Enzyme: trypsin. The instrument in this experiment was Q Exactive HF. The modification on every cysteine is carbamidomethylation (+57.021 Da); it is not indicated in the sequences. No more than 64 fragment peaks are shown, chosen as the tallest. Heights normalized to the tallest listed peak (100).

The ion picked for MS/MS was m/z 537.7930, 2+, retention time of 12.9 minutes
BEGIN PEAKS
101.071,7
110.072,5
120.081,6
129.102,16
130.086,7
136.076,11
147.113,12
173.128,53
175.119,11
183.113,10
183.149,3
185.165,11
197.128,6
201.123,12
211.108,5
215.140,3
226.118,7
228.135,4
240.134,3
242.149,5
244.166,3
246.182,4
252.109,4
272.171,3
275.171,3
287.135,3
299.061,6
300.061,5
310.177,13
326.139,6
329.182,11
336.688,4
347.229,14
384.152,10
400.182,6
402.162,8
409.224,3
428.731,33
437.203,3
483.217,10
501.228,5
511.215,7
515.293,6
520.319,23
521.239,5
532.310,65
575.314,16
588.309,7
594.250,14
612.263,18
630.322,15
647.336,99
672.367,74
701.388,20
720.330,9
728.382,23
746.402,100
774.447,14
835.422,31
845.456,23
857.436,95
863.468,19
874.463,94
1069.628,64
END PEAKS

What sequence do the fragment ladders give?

Given a precursor m/z of 537.7930 and a charge of 2+, the neutral mass equals 1073.571 Da.

Starting from water plus a proton (19.018), the y series reads from the C-terminus:
y1 147.113: +128.095 = K
y2 246.182: +99.069 = V
y3 347.229: +101.047 = T
y5 532.310: +185.081 = a gap consistent with A + N, or G + Q
y6 647.336: +115.026 = D
y7 746.402: +99.066 = V
y8 874.463: +128.061 = Q
From the last y ion to the whole peptide (MH+): 200.12 = a gap consistent with L/I + S, or T + V

Take a proton (1.007) as the start and read the b series from the N-terminus:
b2 201.123: +200.116 = a gap consistent with L/I + S, or T + V
b3 329.182: +128.059 = Q

Together the steps give [200.116]QVD[185.081]TVK, with each open stretch written as its mass.

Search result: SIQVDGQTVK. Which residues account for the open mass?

200.116: SI, 200.116 by calculation
185.081: GQ, 185.080 by calculation
Peptide mass: 1073.572 Da (calculated).

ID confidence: 99%
Assigned peaks: immonium Q 101.071; y1-H2O 129.102; y1-NH3 130.086; y1 147.113; a2 173.128; b2-H2O 183.113; b2 201.123; internal QV 228.135; internal IQ 242.149; y2 246.182; internal GQT 287.135; b3 329.182; y3 347.229; internal QVDG 400.182; internal DGQT 402.162; y8-H2O++ 428.731; y5 532.310; y6 647.336; y7 746.402; y8-NH3 857.436; y8 874.463